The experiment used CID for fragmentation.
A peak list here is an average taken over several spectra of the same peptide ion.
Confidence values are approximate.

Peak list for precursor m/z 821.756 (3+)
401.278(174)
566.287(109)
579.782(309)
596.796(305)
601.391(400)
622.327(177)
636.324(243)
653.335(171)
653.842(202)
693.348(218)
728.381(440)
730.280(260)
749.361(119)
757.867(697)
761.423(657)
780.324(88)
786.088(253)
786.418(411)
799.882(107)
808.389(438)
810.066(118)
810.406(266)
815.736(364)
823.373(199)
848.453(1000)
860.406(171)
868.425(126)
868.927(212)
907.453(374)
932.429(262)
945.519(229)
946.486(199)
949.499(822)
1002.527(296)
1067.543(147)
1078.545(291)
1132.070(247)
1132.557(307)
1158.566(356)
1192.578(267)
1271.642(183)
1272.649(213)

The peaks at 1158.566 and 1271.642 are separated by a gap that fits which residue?
The gap equals 113.076 and corresponds to leucine or isoleucine (L/I), which has a residue mass of 113.084.

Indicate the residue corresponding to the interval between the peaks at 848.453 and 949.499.
The gap is 101.046, which matches threonine (T), residue mass 101.048.

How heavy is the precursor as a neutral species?
M = (m/z − 1.00728) × 3 = 2462.246 Da.

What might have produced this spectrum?
SLEELRPEGFLNETSC(+57.02)SIILR
Conf.: almost certain

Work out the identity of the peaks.
y7 848.453 | y8 949.499 | b13^2 757.867 | y6 761.423 | b6 728.381 | b14^2 808.389 | y5 601.391 | prec-H2O^3 815.736 | b10 1158.566 | b10^2 579.782 | y19^2 M+1 1132.557 | y10^2 596.796 | y9 1078.545 | y10 1192.578 | y19^2 1132.070 | b11^2 636.324 | b12^2 693.348 | b11 M+1 1272.649 | y15^2 M+1 868.927 | y11^2 M+1 653.842 | y16^2 946.486 | b11 1271.642 | y3 401.278 | y11^2 653.335 | y18^2 1067.543 | y15^2 868.425 | b13-NH3^2 749.361 | b14-NH3^2 799.882

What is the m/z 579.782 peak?
Ion: b10^2. m/z: 579.782. Corresponds to the first 10 residues (SLEELRPEGF), charge 2+.

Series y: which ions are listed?
y3, y5, y6, y7, y8, y9, y10, y11, y15, y16, y18 and y19.

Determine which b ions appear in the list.
b6, b10, b11, b12, b13 and b14.